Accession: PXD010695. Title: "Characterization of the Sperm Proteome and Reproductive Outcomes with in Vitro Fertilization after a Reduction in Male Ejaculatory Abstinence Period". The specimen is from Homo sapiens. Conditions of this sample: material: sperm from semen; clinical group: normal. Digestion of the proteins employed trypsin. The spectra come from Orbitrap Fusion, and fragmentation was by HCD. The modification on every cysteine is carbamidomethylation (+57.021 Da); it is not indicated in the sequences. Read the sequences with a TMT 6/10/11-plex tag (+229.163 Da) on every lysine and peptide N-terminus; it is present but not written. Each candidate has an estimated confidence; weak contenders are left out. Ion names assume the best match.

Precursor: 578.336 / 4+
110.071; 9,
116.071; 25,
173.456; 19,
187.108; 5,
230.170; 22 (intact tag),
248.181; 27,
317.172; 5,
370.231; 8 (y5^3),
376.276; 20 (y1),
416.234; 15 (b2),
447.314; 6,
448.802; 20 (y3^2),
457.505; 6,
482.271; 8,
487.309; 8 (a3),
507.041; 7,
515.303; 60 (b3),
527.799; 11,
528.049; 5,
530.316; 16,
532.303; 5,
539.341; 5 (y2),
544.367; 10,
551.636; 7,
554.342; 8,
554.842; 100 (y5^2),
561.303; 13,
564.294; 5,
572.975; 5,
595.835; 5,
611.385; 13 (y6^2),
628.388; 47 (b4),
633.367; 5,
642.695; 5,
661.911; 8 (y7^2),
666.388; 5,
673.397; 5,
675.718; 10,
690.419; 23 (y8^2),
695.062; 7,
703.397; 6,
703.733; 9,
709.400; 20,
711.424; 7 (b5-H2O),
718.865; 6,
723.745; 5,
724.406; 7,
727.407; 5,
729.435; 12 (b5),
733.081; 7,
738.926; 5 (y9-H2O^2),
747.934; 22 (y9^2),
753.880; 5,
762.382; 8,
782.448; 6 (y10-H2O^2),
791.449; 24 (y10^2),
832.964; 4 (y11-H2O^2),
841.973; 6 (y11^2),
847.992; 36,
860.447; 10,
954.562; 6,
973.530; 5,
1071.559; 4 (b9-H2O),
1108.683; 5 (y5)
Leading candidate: DAVITSN[Deamidated]GTLPDKYK
Conf.: 99%
Close rivals: none found
Modified residues: deamidation on N7; Share of listed intensity explained: 54%; Backbone bonds with an ion: 12 of 14; Protein's organism: Homo sapiens